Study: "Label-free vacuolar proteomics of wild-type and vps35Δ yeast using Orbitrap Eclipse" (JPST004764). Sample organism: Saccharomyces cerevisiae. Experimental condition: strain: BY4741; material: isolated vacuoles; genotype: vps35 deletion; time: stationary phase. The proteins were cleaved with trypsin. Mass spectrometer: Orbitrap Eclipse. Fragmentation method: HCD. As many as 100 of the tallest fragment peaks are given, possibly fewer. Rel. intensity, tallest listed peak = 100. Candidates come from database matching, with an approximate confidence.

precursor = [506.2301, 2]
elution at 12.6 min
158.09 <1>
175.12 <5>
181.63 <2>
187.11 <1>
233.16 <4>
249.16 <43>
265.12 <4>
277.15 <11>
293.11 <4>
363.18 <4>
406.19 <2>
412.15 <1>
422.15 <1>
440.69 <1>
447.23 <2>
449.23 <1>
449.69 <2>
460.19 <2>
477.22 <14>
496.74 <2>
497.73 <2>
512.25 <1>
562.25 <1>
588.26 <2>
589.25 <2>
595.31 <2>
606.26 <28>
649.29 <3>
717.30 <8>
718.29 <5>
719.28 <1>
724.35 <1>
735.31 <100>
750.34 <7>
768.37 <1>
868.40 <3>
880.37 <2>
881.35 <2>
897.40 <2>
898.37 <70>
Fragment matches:
175.12 y1 +R
363.18 y3 +GM
477.22 y4 +N
606.26 y5 +E
735.31 y6 +E
898.37 y7 +Y
449.69 y7^2+
277.15 b2 +IY
406.19 b3 +E
649.29 b5 +EN
158.09 y1-NH3
460.19 y4-NH3
588.26 y5-H2O
717.30 y6-H2O
718.29 y6-NH3
880.37 y7-H2O
881.35 y7-NH3
249.16 a2
265.12 int YE-CO
293.11 int YE
422.15 int YEE
Leading candidate: IYEENGMR, probability 99%
Modifications: none; Formula: C42H66N12O15S; Monoisotopic mass: 1010.4491 Da; Intensity explained: 89%; Bond coverage: 6 of 7; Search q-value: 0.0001; Protein match: Vacuolar membrane protease (PFF1, P38244); Position in protein: 279-286; Organism: Saccharomyces cerevisiae; Neutral mass: 1010.446 Da
Likely interfering peptide: IFTSDSANR (2+), giving y4 447.23, y5 562.25, y7 750.34, y8 897.40